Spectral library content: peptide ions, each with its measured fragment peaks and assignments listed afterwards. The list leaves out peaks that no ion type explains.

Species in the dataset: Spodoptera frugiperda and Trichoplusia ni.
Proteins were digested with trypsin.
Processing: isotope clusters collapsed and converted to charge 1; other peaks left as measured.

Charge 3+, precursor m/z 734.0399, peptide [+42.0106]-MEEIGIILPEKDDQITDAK
  129.102 (0.027) y1-18
  143.118 (0.014) internal IG-28
  146.064 (0.067) a1
  147.113 (0.027) y1
  171.113 (0.032) internal IG
  174.058 (0.124) b1
  199.181 (0.014) internal II-28
  215.139 (0.013) internal IT
  218.150 (0.064) y2
  227.103 (0.013) internal PE
  227.176 (0.012) internal II
  231.097 (0.027) internal EE-28
  241.082 (0.048) internal EE-18
  259.092 (0.204) internal EE
  284.197 (0.175) internal IGI
  300.156 (0.013) internal EIG
  303.101 (0.178) b2
  333.175 (0.012) y3
  397.282 (0.036) internal IGII
  413.241 (0.026) internal EIGI
  429.197 (0.011) internal EEIG
  432.144 (0.143) b3
  434.227 (0.034) y4
  545.231 (0.016) b4
  585.253 (0.013) internal PEKDD
  602.255 (0.039) b5
  675.364 (0.028) y6
  713.307 (0.011) internal PEKDDQ
  790.403 (0.013) y7
  905.422 (0.032) y8
  949.508 (0.014) y17(2+)
  1033.517 (0.029) y9
  1162.558 (0.011) y10
  1242.592 (0.015) y11-17
  1259.612 (1.000) y11
  1372.698 (0.199) y12
  1485.774 (0.029) y13
  1598.861 (0.023) y14
  1655.886 (0.274) y15
  2027.047 (0.037) y18
Estimated confidence: almost certain

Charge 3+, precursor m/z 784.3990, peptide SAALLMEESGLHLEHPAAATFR
  131.082 (0.063) a2
  157.133 (0.036) internal AL-28
  159.077 (0.180) b2
  175.119 (0.037) y1
  185.129 (0.035) internal AL
  230.114 (0.497) b3
  251.150 (0.030) internal LH
  261.090 (0.023) internal ME
  298.213 (0.026) internal ALL
  315.203 (0.088) a4
  325.188 (0.049) b4-18
  343.198 (0.234) b4
  367.204 (0.021) y7(2+)
  395.205 (0.025) internal SGLH
  423.236 (0.030) y3
  428.288 (0.036) a5
  438.270 (0.038) b5-18
  456.283 (0.063) b5
  494.275 (0.033) y4
  565.312 (0.044) y5
  636.349 (0.028) y6
  716.374 (0.022) b7
  733.400 (0.524) y7
  809.413 (0.043) y15-18(2+)
  870.457 (0.357) y8
  999.500 (0.356) y9
  1112.584 (0.342) y10
  1249.642 (0.461) y11
  1362.732 (0.038) y12
  1419.755 (0.152) y13
  1488.767 (0.033) y14-18
  1506.781 (0.267) y14
  1618.809 (0.049) b15
  1635.822 (0.246) y15
  1746.856 (0.178) y16-18
  1764.867 (0.511) y16
  1877.905 (0.088) y17-18
  1895.908 (1.000) y17
  1990.977 (0.056) y18-18
  2008.991 (0.716) y18
  2122.074 (0.121) y19
  2193.121 (0.068) y20
Estimated confidence: almost certain

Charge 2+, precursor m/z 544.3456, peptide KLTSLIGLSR
  158.092 (0.025) y1-17
  175.120 (0.142) y1
  187.146 (0.021) internal LT-28
  215.139 (0.022) internal LT
  224.176 (0.018) b2-18
  225.160 (0.017) b2-17
  242.187 (0.090) b2
  432.257 (0.113) y4
  658.424 (0.086) y6
  745.458 (0.238) y7
  846.505 (1.000) y8
  959.590 (0.550) y9
Estimated confidence: almost certain